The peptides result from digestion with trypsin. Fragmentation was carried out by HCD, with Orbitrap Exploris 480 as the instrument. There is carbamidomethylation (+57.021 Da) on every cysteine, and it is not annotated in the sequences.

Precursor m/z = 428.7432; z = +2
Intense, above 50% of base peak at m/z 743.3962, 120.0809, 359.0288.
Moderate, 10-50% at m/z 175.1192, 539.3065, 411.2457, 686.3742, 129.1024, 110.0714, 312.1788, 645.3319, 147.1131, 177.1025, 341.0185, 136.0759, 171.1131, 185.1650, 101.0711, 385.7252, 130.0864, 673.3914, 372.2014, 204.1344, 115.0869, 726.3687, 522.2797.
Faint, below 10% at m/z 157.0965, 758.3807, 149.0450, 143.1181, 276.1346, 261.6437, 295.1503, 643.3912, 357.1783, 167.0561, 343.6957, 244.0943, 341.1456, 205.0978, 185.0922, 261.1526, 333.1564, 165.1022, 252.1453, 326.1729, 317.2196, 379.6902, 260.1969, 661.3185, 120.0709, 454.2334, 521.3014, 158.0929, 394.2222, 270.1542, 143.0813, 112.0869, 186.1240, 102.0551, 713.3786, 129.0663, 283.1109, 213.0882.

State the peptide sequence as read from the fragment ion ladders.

At charge 2+, a precursor m/z of 428.7432 gives a neutral mass of 855.472 Da.

Here is the y series, read from the C-terminus and starting from water plus a proton (19.018):
y1 175.1192: +156.1014 = R
y2 312.1788: +137.0596 = H
y3 411.2457: +99.0669 = V
y4 539.3065: +128.0608 = Q
y5 686.3742: +147.0677 = F
y6 743.3962: +57.0220 = G
Mass difference, last y ion to MH+: 113.08 = L/I

The matching sequence is IGFQVHR, which has a calculated mass of 855.472 Da. These steps cannot tell L from I.

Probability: 0.99
Peak annotations: 101.0711 -> immonium Q | 110.0714 -> immonium H | 112.0869 -> immonium R-NH3 | 120.0809 -> immonium F | 143.1181 -> a2 | 158.0929 -> y1-NH3 | 171.1131 -> b2 | 175.1192 -> y1 | 177.1025 -> int GF-CO | 205.0978 -> int GF | 261.6437 -> y4-NH3^2 | 270.1542 -> y4^2 | 276.1346 -> int FQ | 295.1503 -> y2-NH3 | 312.1788 -> y2 | 333.1564 -> int GFQ | 372.2014 -> y6^2 | 394.2222 -> y3-NH3 | 411.2457 -> y3 | 522.2797 -> y4-NH3 | 539.3065 -> y4 | 686.3742 -> y5 | 726.3687 -> y6-NH3 | 743.3962 -> y6